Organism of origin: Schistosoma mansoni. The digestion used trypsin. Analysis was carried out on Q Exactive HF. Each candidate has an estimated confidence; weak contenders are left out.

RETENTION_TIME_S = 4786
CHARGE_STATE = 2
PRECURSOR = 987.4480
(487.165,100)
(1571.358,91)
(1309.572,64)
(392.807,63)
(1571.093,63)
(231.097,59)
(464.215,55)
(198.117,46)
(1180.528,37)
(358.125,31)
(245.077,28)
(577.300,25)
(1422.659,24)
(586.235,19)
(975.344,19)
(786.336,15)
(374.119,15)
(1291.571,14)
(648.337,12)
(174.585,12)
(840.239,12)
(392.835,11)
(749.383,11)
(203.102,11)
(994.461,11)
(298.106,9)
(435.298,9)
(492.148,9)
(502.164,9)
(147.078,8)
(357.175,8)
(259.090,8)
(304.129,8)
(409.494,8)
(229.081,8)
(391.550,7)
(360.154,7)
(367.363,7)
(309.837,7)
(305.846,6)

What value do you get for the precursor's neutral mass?
1972.881 Da [(m/z − 1.00728) × 2].

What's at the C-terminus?
That is lysine (K).

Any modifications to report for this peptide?
Negative.

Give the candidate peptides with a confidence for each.
TEFSSLEDAMNTALGMEK
Reliability: confident, 99%

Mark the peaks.
464.215 is y4 | 577.300 is y5 | 648.337 is y6 | 749.383 is y7 | 994.461 is y9 | 1180.528 is y11 | 1309.572 is y12 | 1422.659 is y13 | 231.097 is b2 | 1291.571 is y12-H2O | 360.154 is b3-H2O | 203.102 is a2

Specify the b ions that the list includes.
b2.

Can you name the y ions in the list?
y4, y5, y6, y7, y9, y11, y12 and y13.